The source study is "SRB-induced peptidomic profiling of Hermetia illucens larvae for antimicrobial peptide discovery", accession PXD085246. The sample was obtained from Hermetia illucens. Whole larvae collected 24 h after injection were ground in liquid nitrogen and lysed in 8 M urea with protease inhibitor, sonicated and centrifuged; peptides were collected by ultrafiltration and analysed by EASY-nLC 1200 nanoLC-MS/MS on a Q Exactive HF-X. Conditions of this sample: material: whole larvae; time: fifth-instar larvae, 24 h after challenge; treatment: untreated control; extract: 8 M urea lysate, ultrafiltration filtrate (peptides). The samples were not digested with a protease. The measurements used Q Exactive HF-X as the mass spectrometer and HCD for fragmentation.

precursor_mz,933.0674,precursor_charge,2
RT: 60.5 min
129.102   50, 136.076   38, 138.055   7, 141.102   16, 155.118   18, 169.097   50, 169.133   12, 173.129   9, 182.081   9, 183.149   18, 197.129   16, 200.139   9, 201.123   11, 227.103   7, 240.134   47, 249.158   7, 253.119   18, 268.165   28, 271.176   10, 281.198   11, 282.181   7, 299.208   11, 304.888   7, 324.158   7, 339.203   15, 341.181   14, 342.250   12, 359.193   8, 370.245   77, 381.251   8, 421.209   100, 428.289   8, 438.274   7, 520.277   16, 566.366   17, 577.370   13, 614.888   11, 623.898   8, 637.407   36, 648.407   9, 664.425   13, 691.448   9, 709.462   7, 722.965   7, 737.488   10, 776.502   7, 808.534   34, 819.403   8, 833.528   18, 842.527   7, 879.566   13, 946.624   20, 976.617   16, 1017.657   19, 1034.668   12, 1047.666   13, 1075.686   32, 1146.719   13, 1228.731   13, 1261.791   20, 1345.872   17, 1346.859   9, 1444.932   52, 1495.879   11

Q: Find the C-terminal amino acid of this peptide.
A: Y = tyrosine.

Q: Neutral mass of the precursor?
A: (m/z − 1.00728) × 2 = 1864.120 Da.

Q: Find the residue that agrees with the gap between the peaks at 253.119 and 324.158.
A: Gap: 71.039 | Match: alanine (A) | Residue mass: 71.037

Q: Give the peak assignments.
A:
182.08,y1 +Y
253.12,y2 +A
324.16,y3 +A
421.21,y4 +P
520.28,y5 +V
1228.73,y12
1495.88,y15 +PVA
200.14,b2 +KA
299.21,b3 +V
370.25,b4 +A
566.37,b6 +PV
637.41,b7 +A
833.53,b9 +PV
946.62,b10 +I
1017.66,b11 +A
623.90,b13++ +KT
1345.87,b14 +V
1444.93,b15 +V
722.97,b15++
842.53,b18++ +PAA
281.20,b3-H2O
282.18,b3-NH3
614.89,b13-H2O++
664.43,b14-H2O++
342.25,a4
141.10,internal-AP-CO
169.10,internal-AP
169.13,internal-PV-CO
173.13,internal-TV-CO
197.13,internal-PV
201.12,internal-TV
240.13,internal-PAA
268.17,internal-VAP
339.20,internal-AVAP
381.25,internal-APVI
428.29,internal-KTVV
577.37,internal-PVAPVI
136.08,immonium Y

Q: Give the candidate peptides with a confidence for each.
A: KAVAPVAPVIAKTVVPAAY
Assignment confidence: 0.99

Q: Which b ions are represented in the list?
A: b2, b3, b4, b6, b7, b9, b10, b11, b13, b14, b15 and b18.

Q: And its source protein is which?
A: Larval cuticle protein A2B (HERILL_LOCUS7064, A0A7R8UNL5), residues 120 to 138; it is shared, with other genes numbering 1.

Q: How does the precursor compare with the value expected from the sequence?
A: +0.9 ppm, based on a calculated m/z of 933.0666.